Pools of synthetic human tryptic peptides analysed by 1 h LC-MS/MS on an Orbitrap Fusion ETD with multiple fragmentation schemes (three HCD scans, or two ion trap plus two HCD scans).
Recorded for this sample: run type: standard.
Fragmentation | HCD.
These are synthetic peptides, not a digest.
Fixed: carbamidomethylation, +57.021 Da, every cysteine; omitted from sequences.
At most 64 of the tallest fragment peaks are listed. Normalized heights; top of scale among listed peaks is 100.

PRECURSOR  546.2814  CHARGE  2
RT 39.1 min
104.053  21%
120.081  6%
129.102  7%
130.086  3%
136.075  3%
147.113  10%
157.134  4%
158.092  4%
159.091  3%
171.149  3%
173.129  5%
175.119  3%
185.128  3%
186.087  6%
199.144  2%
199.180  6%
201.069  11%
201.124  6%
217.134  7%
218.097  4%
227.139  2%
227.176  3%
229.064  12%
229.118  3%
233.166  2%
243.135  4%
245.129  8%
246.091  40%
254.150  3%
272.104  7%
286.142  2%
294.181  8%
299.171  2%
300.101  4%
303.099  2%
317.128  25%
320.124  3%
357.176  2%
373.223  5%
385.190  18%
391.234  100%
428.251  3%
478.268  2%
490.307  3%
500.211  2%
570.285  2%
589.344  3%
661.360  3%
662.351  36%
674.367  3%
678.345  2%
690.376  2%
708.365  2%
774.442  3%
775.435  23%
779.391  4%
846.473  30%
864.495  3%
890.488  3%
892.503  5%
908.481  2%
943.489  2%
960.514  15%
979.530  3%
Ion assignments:
* 147.113 = y(1) +K
* 294.181 = y(2) +F
* 391.234 = y(3) +P
* 490.307 = y(4) +V
* 662.351 = y(6) +DG
* 775.435 = y(7) +L
* 846.473 = y(8) +A
* 960.514 = y(9) +N
* 246.091 = b(2) +MN
* 317.128 = b(3) +A
* 129.102 = y(1)-18
* 130.086 = y(1)-17
* 373.223 = y(3)-18
* 943.489 = y(9)-17
* 229.064 = b(2)-17
* 300.101 = b(3)-17
* 218.097 = a(2)
* 157.134 = internal AL-28
* 158.092 = internal NA-28
* 185.128 = internal AL
* 186.087 = internal NA
* 201.124 = internal LD-28
* 217.134 = internal PF-28
* 229.118 = internal LD
* 245.129 = internal PF
* 254.150 = internal GVP
* 286.142 = internal LDG
* 299.171 = internal NAL
* 357.176 = internal ALDG
* 104.053 = imm(M)
* 120.081 = imm(F)
Call: MNALDGVPFK (very high, 99%)
Molecular formula: C49H78N12O14S; Monoisotopic mass: 1090.5481 Da; Intensity explained: 77%; Measured neutral mass: 1090.548 Da